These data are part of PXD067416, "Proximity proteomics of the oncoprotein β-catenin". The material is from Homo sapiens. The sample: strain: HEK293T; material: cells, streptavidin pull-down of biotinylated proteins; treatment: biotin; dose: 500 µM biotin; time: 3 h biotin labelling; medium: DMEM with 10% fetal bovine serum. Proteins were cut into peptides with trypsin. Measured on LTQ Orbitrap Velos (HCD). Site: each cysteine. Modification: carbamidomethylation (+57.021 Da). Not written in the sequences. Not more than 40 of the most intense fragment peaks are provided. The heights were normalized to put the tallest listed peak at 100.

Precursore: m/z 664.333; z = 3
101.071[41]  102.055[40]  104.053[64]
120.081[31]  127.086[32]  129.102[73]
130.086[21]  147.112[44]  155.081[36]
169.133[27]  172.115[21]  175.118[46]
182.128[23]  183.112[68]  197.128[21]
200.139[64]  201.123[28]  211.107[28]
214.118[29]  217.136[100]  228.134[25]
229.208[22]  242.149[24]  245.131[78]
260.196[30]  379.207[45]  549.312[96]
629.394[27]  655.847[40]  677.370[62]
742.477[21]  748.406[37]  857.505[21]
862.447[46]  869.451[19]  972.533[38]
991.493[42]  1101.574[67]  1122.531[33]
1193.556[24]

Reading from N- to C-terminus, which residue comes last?
R, that is, arginine.

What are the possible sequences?
MLVSGQGPVMENAQGLGFR (0.99)

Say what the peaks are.
101.071 [Q immonium] | 102.055 [E immonium] | 104.053 [M immonium] | 120.081 [F immonium] | 127.086 [int. GP-CO] | 155.081 [int. GP] | 169.133 [int. PV-CO] | 175.118 [y1] | 197.128 [int. PV] | 217.136 [a2] | 228.134 [int. GLG] | 245.131 [b2] | 379.207 [y3] | 549.312 [y5] | 677.370 [y6] | 748.406 [y7] | 862.447 [y8] | 869.451 [b9] | 991.493 [y9] | 1122.531 [y10]